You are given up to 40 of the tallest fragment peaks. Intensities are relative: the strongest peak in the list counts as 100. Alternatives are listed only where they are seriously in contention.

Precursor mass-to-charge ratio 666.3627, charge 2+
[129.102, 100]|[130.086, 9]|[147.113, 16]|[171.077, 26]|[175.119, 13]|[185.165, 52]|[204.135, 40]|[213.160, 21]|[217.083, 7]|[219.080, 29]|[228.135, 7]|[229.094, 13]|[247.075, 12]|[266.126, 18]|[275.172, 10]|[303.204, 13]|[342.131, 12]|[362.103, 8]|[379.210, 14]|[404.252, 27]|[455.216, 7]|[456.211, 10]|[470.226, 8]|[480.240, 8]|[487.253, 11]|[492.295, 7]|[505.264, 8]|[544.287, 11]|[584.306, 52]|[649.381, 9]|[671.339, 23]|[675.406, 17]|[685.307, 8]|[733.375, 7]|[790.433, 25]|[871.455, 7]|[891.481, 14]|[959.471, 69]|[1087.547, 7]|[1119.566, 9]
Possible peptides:
* VLNNTN[Deamidated]GTITVGK 0.99
Modifications: deamidation on N6; Chemical formula: C56H98N16O21; Mass error: +1.2 ppm; Cleavages seen: 8 of 12; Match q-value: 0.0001; From protein: Autotransporter beta-domain protein (HMPREF0397_1159, D5RD74); Protein positions: 1051-1063; Neutral mass: 1330.711 Da
Assignments: {"129.102": "y(1)-H2O", "185.165": "a(2)", "204.135": "y(2)", "404.252": "y(4)", "790.433": "y(8)", "213.160": "b(2)", "675.406": "y(7)", "147.113": "y(1)", "891.481": "y(9)", "303.204": "y(3)", "130.086": "y(1)-NH3", "1119.566": "y(11)"}

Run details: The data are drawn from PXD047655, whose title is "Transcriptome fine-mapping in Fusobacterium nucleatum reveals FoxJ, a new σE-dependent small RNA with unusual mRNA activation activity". The sample is from Fusobacterium nucleatum subsp. nucleatum ATCC 23726. Conditions of this sample: strain: ATCC 23726; material: cells; genome: NZ_CP028109.1. Digestion of the proteins employed trypsin. Recorded with HCD fragmentation (instrument: Orbitrap Fusion).